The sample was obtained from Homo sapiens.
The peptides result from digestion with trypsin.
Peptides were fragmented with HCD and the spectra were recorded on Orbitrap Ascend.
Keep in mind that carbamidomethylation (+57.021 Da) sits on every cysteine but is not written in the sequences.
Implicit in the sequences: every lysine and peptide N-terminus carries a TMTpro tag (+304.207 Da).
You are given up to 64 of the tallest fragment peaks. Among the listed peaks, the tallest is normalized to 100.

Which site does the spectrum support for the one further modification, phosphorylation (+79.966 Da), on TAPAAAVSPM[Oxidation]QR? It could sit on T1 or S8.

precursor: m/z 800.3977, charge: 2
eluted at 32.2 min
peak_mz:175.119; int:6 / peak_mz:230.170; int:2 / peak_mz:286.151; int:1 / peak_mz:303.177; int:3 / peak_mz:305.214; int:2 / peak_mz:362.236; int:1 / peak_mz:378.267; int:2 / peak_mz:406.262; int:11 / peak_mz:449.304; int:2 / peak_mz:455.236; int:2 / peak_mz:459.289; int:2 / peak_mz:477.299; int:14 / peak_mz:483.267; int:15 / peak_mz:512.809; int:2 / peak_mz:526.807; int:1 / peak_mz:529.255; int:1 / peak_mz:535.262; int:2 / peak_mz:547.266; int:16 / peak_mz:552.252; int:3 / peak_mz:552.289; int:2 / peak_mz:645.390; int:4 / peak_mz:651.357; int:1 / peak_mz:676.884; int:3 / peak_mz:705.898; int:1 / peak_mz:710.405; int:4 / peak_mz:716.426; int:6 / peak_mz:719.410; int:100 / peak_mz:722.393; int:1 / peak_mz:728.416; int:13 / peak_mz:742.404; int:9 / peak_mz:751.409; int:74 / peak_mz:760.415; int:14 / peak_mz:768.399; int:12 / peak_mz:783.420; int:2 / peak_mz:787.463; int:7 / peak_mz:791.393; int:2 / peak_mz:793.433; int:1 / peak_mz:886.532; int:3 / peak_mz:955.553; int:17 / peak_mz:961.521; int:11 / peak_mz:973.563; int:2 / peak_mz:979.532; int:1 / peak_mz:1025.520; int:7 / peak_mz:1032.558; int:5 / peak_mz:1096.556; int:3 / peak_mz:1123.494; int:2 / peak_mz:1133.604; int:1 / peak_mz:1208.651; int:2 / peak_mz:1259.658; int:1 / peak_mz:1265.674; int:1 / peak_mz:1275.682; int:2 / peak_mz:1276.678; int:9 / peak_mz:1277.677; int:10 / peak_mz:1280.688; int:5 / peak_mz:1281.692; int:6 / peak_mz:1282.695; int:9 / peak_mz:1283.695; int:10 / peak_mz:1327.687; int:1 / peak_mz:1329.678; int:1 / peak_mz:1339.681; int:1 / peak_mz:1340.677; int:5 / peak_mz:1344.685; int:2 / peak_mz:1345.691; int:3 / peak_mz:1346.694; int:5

When tested against b1+ at 406.262, b2+ at 477.299 and b6+ at 787.463, the placement at S8 holds and the placement at T1 does not. Answer: S8 (TAPAAAVS[Phospho]PM[Oxidation]QR).

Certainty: 0.99
Explained peaks:
| m/z | ion |
|---|---|
| 175.119 | y1+ |
| 303.177 | y2+ |
| 547.266 | y4+ |
| 1123.494 | y10+ |
| 406.262 | b1+ |
| 477.299 | b2+ |
| 645.390 | b4+ |
| 716.426 | b5+ |
| 787.463 | b6+ |
| 886.532 | b7+ |
| 286.151 | y2-NH3+ |
| 483.267 | y4-CH4SO+ |
| 529.255 | y4-H2O+ |
| 1025.520 | y10-H3PO4+ |
| 1096.556 | y11-H3PO4+ |
| 459.289 | b2-H2O+ |
| 955.553 | b8-H3PO4+ |
| 378.267 | a1+ |
| 449.304 | a2+ |
| 751.409 | precursor-H3PO4++ |
| 768.399 | precursor-CH4SO++ |
| 791.393 | precursor-H2O++ |
| 305.214 | intact tag |